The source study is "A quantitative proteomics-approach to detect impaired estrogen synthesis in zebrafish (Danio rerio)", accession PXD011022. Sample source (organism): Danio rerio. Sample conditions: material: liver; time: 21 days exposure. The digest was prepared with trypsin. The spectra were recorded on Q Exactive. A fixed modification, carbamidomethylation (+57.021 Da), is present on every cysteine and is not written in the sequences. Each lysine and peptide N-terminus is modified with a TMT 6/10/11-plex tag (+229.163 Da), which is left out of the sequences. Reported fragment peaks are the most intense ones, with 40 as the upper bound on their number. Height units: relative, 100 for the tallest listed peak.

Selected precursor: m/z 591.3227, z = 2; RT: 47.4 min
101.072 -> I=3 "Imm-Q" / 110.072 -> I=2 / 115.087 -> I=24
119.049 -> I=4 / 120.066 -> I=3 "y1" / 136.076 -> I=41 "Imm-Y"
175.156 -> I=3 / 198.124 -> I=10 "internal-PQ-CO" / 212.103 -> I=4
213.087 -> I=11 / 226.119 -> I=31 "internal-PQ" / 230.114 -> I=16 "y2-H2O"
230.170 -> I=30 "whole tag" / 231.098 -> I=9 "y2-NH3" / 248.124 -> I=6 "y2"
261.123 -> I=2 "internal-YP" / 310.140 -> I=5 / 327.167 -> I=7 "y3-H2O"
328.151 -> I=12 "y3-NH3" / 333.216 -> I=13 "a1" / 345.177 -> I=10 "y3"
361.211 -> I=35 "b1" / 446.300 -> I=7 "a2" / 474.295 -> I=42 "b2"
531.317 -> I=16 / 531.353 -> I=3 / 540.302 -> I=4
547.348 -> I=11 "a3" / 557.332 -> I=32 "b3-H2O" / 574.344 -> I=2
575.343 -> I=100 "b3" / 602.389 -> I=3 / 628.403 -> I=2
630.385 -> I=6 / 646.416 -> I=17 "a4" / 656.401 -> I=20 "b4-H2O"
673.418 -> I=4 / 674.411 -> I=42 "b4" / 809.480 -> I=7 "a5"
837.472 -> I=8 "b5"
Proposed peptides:
1) MLTVYPQT (confidence 99%)
Mods: only the fixed ones
Formula: C51[13C]4H89N10[15N]O15S
Calculated monoisotopic mass: 1180.6365 Da
Intensity explained: 85%
Neutral mass: 1180.631 Da
Specificity: one end was not made by the enzyme